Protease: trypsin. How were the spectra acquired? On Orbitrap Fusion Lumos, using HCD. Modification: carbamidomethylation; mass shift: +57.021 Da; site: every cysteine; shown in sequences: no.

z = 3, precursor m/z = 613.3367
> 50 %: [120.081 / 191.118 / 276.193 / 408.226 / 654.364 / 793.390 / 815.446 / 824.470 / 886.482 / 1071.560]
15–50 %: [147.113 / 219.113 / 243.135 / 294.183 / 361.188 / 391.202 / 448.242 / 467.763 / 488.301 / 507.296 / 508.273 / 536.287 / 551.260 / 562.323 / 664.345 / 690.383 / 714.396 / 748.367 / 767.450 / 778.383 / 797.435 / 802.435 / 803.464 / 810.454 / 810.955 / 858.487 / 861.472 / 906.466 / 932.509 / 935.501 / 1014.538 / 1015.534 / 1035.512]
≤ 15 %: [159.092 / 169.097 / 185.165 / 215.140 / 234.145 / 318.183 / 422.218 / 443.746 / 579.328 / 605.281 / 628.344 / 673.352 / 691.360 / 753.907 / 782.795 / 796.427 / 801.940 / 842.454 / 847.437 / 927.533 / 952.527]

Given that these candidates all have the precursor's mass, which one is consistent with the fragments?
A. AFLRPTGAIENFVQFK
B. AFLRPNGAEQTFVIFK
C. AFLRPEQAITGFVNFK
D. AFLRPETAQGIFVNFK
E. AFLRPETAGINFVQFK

D, peptide AFLRPETAQGIFVNFK.

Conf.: very high
Explained peaks: imm(F) 120.081 | y1 147.113 | a2 191.118 | b2 219.113 | y2 294.183 | int(GIF) 318.183 | int(FVN) 361.188 | y3-NH3 391.202 | y3 408.226 | b8++ 443.746 | b4 488.301 | y4 507.296 | b10++ 536.287 | y5 654.364 | b6 714.396 | y13++ 753.907 | y6 767.450 | b7-H2O 797.435 | y14-NH3++ 801.940 | y14-NH3++ isotope 802.435 | y14++ 810.454 | y14++ isotope 810.955 | b7 815.446 | y7 824.470 | a8 858.487 | b8 886.482 | y8-NH3 935.501 | y8 952.527 | b9 1014.538 | b10 1071.560